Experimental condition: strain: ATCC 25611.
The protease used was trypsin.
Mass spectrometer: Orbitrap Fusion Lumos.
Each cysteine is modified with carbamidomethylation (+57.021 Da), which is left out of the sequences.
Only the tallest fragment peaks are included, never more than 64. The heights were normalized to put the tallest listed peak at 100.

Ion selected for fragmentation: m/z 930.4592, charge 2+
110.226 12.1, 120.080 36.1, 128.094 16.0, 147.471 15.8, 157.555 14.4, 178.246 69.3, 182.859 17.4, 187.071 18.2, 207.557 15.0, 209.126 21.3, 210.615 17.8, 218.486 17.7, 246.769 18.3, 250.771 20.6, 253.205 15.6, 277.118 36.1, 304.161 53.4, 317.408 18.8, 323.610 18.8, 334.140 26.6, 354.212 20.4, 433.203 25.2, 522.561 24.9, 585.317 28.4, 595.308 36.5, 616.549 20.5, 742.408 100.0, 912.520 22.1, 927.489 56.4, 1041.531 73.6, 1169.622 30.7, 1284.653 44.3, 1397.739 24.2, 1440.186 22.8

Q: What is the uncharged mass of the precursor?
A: The calculation (m/z − 1.00728) × 2 returns 1858.904 Da.

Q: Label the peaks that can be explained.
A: 120.080 = imm. F; 187.071 = b2; 277.118 = internal EF; 304.161 = y2; 334.140 = b3; 433.203 = y3; 585.317 = y10 2+; 742.408 = y6; 927.489 = y8; 1041.531 = y9; 1169.622 = y10; 1284.653 = y11; 1397.739 = y12

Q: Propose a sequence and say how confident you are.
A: GEFELDKNGQPIVEER, confident, 99%

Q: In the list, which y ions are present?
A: y2, y3, y6, y8, y9, y10, y11 and y12.